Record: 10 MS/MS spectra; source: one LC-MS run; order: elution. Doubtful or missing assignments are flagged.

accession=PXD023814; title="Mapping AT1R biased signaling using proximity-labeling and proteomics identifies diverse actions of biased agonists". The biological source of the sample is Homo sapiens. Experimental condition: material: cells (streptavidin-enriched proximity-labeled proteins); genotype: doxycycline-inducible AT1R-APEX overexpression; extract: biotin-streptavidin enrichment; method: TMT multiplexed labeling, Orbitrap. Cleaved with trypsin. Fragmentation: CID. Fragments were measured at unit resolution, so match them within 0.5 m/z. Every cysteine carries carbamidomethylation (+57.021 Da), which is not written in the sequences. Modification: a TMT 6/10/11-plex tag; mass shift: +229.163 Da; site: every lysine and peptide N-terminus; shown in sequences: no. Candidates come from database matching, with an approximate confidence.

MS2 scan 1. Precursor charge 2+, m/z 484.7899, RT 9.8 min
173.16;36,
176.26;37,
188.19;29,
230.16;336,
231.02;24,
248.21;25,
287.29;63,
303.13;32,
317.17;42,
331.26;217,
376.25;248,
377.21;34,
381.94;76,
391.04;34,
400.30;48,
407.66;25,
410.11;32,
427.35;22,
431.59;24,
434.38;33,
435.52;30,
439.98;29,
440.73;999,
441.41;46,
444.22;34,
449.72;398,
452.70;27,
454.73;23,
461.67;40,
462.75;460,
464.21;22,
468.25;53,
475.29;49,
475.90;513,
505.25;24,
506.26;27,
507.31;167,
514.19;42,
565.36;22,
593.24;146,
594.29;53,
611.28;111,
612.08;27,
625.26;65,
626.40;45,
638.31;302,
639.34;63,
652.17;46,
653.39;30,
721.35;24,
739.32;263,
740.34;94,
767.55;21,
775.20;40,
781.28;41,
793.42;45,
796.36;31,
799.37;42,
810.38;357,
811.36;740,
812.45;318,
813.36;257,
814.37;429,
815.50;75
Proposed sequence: no reliable match
Observed mass: 967.565 Da

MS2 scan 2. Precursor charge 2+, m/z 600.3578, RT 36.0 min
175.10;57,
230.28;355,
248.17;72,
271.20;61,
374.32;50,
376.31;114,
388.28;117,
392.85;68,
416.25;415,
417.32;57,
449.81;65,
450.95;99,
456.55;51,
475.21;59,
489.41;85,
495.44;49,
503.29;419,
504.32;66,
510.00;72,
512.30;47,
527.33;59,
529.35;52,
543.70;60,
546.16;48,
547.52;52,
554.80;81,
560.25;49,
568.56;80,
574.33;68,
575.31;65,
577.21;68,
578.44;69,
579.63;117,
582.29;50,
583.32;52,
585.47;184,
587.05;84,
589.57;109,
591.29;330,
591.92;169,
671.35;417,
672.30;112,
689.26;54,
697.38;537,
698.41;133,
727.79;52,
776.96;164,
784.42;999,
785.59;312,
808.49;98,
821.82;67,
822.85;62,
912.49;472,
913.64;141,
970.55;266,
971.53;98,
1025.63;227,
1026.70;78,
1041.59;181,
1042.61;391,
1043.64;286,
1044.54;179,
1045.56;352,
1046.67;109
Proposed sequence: no peptide assigned
Observed mass: 1198.701 Da

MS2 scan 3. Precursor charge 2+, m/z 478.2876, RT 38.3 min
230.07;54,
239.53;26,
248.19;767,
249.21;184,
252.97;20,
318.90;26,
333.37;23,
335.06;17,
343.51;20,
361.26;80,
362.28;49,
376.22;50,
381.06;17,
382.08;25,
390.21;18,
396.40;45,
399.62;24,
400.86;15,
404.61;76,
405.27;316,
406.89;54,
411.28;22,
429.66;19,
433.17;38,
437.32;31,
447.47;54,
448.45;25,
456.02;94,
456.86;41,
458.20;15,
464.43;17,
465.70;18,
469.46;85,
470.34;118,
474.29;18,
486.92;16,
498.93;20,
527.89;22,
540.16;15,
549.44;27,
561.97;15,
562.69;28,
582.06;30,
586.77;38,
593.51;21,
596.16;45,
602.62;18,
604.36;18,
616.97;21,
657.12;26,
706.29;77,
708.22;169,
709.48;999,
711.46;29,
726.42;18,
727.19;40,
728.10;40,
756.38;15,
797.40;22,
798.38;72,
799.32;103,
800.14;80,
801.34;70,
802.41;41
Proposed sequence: none found
Observed mass: 954.561 Da

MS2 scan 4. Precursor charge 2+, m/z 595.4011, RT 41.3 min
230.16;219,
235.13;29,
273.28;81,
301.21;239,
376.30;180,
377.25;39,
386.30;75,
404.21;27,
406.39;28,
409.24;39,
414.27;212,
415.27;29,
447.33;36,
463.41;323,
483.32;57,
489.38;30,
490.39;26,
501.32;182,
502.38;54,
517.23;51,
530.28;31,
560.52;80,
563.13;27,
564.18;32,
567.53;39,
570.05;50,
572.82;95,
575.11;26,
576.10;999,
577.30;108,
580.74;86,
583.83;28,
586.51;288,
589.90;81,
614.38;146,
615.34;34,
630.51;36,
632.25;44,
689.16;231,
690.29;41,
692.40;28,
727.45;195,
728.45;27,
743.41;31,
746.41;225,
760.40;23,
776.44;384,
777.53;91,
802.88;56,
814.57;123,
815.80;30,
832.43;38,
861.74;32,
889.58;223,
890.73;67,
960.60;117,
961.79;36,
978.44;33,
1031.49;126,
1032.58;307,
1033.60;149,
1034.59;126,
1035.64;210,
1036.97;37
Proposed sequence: AISLLSK
Confidence in the match: 0.30
Alternatives: ALSLISK, probability 0.30; ALSLLSK, probability 0.30
Observed mass: 1188.788 Da
Interpreted peaks (best match): 376.30 [y1] | 463.41 [y2] | 776.44 [y5] | 889.58 [y6] | 301.21 [b1] | 414.27 [b2] | 501.32 [b3] | 614.38 [b4] | 727.45 [b5] | 814.57 [b6] | 483.32 [b3-H2O] | 273.28 [a1] | 386.30 [a2] | 586.51 [parent-H2O²⁺] | 377.25 [y1 13C] | 415.27 [b2 13C] | 502.38 [b3 13C] | 615.34 [b4 13C] | 728.45 [b5 13C] | 777.53 [y5 13C] | 890.73 [y6 13C]

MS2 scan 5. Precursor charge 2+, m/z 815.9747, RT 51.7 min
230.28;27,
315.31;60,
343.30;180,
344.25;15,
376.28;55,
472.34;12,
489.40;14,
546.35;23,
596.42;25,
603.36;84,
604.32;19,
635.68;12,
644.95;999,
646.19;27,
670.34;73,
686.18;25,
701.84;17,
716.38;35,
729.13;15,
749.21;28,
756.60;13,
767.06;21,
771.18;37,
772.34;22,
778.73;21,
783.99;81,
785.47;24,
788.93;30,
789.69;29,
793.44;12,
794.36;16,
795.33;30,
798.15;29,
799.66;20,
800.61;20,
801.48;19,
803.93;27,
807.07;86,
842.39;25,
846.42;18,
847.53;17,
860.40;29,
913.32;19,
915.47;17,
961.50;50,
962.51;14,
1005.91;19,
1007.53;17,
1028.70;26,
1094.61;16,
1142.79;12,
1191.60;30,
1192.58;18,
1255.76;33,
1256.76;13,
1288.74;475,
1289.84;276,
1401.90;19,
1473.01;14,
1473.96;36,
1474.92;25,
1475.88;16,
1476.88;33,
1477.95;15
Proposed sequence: LPPSCMIGGIK
Confidence in the match: 0.99
Alternatives: none
PTMs: only the fixed ones; Theoretical neutral mass: 1629.9352 Da; Mass error: -0.2 ppm; Observed mass: 1629.935 Da; Order not fixed by the main ion series: P3-M6, G9-I10
Interpreted peaks: 376.28 [y1] | 546.35 [y3] | 603.36 [y4] | 716.38 [y5] | 1191.60 [y9] | 1288.74 [y10] | 644.95 [y10²⁺] | 343.30 [b1] | 915.47 [b6] | 1028.70 [b7] | 1255.76 [b10] | 315.31 [a1] | 807.07 [parent-H2O²⁺] | 604.32 [y4 13C] | 1192.58 [y9 13C] | 1256.76 [b10 13C] | 1289.84 [y10 13C]

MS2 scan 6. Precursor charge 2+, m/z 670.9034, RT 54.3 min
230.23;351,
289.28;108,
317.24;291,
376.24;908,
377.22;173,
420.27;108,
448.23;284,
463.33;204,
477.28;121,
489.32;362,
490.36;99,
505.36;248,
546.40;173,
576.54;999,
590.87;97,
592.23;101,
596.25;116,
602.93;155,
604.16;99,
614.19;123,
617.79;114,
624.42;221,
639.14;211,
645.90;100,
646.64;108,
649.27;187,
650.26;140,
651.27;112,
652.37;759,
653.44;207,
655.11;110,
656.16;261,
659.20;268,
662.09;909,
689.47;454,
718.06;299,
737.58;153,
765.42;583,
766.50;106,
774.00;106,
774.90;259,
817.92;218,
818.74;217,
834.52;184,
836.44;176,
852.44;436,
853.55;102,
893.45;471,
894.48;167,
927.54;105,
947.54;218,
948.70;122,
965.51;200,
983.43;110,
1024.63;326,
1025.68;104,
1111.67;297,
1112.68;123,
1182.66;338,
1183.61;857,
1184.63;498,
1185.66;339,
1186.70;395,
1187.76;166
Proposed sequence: SMGFLSIK
Confidence in the match: 0.99
Alternatives: none
PTMs: only the fixed ones; Theoretical neutral mass: 1339.7939 Da; Mass error: -1.3 ppm; Observed mass: 1339.792 Da; Order not fixed by the main ion series: none
Interpreted peaks: 376.24 [y1] | 489.32 [y2] | 576.54 [y3] | 689.47 [y4] | 836.44 [y5] | 893.45 [y6] | 1024.63 [y7] | 317.24 [b1] | 448.23 [b2] | 505.36 [b3] | 652.37 [b4] | 765.42 [b5] | 852.44 [b6] | 965.51 [b7] | 834.52 [b6-H2O] | 947.54 [b7-H2O] | 289.28 [a1] | 420.27 [a2] | 477.28 [a3] | 662.09 [parent-H2O²⁺] | 377.22 [y1 13C] | 490.36 [y2 13C] | 653.44 [b4 13C] | 766.50 [b5 13C] | 853.55 [b6 13C] | 894.48 [y6 13C] | 948.70 [b7-H2O 13C] | 1025.68 [y7 13C]

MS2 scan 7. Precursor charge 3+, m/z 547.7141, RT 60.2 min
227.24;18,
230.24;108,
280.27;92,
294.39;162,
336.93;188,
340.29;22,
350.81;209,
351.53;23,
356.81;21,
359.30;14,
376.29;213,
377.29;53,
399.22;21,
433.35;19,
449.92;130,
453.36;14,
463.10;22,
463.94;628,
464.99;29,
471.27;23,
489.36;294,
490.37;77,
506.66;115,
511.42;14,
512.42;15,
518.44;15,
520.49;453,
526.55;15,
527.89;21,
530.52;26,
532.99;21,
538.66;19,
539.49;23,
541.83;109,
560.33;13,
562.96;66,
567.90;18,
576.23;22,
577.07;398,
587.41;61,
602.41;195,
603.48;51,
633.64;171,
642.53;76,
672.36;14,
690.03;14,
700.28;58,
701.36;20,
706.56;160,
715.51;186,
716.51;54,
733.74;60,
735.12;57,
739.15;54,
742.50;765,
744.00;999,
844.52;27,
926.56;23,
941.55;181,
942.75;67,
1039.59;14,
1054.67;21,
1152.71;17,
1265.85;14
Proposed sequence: unknown
Observed mass: 1640.120 Da

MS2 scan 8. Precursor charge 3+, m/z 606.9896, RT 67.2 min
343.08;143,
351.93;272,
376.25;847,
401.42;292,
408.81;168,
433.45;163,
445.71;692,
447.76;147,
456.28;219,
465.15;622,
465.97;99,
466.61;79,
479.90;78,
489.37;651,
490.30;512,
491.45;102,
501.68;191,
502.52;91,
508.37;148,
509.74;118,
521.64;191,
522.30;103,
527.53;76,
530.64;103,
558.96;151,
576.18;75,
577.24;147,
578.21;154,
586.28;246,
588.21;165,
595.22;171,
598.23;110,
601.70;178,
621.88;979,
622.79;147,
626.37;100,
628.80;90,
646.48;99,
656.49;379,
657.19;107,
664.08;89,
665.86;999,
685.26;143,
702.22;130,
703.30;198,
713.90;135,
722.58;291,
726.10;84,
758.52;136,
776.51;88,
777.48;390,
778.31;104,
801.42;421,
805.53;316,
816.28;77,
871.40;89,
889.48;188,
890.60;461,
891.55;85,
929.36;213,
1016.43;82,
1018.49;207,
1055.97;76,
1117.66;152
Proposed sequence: unidentified
Observed mass: 1817.947 Da

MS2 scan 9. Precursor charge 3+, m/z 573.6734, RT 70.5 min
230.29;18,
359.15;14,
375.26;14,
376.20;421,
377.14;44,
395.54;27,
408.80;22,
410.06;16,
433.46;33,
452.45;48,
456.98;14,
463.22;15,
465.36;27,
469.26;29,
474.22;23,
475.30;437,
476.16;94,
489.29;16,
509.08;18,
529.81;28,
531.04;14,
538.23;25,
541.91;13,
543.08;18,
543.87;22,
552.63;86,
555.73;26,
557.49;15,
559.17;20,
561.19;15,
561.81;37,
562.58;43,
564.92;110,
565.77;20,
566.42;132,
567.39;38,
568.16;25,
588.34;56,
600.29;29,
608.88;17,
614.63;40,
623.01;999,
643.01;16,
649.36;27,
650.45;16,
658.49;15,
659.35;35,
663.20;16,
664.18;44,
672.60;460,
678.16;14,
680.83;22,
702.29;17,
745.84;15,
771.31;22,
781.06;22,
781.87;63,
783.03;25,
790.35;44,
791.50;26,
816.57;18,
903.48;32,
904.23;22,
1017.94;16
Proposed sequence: CGLVMLNNLVK
Confidence in the match: 0.99
Alternatives: none
PTMs: only the fixed ones; Theoretical neutral mass: 1717.9989 Da; Mass error: -0.3 ppm; Observed mass: 1717.998 Da; Order not fixed by the main ion series: C1-V4
Interpreted peaks: 376.20 [y1] | 475.30 [y2] | 588.34 [y3] | 408.80 [y5²⁺] | 465.36 [y6²⁺] | 659.35 [b4] | 790.35 [b5] | 903.48 [b6] | 566.42 [b8²⁺] | 623.01 [b9²⁺] | 672.60 [b10²⁺] | 377.14 [y1 13C] | 476.16 [y2 13C] | 791.50 [b5 13C]

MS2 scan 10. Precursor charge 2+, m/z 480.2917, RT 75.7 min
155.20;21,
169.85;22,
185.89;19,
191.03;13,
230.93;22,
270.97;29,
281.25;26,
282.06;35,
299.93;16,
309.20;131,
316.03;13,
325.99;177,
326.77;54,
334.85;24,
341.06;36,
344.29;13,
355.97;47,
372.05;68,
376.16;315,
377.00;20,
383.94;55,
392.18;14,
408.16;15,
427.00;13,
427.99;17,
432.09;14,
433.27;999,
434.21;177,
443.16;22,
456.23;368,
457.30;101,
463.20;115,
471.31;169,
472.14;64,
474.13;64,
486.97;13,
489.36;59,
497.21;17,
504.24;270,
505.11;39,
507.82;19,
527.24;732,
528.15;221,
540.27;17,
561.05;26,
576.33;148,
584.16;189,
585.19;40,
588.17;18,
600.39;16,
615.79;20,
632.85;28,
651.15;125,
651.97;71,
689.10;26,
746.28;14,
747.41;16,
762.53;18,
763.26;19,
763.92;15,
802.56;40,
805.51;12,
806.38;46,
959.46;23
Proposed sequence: unidentified
Observed mass: 958.569 Da